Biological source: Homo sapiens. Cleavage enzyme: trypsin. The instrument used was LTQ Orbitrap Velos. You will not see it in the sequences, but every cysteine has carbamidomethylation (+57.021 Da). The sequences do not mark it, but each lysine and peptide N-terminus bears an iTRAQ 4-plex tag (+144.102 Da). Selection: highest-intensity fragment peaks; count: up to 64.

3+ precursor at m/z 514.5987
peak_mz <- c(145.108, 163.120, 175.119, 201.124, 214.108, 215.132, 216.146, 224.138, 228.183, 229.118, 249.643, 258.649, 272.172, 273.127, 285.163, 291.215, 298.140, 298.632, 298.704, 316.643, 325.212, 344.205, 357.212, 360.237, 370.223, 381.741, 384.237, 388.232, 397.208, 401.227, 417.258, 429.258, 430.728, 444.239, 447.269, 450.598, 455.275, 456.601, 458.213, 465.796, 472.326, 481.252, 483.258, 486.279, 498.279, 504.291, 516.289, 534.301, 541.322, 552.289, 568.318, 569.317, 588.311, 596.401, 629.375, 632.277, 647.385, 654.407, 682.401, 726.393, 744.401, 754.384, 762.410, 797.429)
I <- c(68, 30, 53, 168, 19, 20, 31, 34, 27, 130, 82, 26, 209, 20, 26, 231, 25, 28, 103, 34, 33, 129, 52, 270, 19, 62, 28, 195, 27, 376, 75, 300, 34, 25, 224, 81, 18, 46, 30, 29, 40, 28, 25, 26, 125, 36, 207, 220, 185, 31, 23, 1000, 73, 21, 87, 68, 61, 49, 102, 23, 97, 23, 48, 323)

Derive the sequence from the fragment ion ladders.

Precursor m/z 514.5987 at 3+ works out to 1540.774 Da neutral mass.

y-ion ladder, read starting at the C-terminus, from H2O plus a proton (19.018):
y1 291.215: +272.197 = K(+144.10)
y2 458.213: +166.998 = S(+79.97)
y4 632.277: +174.064 = tentatively S + S
MH+ minus the last y ion: 909.50 = a stretch of undetermined residues

b-ion ladder, read starting at the N-terminus, from a single proton (1.007):
b1 216.146: +215.139 = A with the terminal +144.10
b2 344.205: +128.059 = Q
b3 401.227: +57.022 = G
b4 498.279: +97.052 = P
b5 569.317: +71.038 = A
b6 682.401: +113.084 = L/I
b7 797.429: +115.028 = D

Given the precursor mass, the b ion at 797.429 and the y ion at 632.277 break bonds that are 113.08 apart: L/I

That gives AQGPALDL<174.064>S[Phospho]K; these steps do not settle the rest. I and L are not distinguished.

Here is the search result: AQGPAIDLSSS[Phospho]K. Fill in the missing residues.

174.064 Da is SS, whose residues add up to 174.064.
Calculated mass 1540.774 Da; observed 1540.774 Da.

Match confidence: 95%
Fragment annotation: 291.22: y1; 458.21: y2; 273.13: y3^2+; 632.28: y4; 316.64: y4^2+; 216.15: b1; 344.21: b2; 401.23: b3; 498.28: b4; 569.32: b5; 682.40: b6; 797.43: b7; 360.24: y2-98; 447.27: y3-98; 224.14: y3-98^2+; 534.30: y4-98; 647.39: y5-98; 762.41: y6-98; 481.25: b4-17; 552.29: b5-17; 541.32: a5; 654.41: a6; 201.12: internal-LS; 229.12: internal-ID; 397.21: internal-PAID; 145.11: tag ion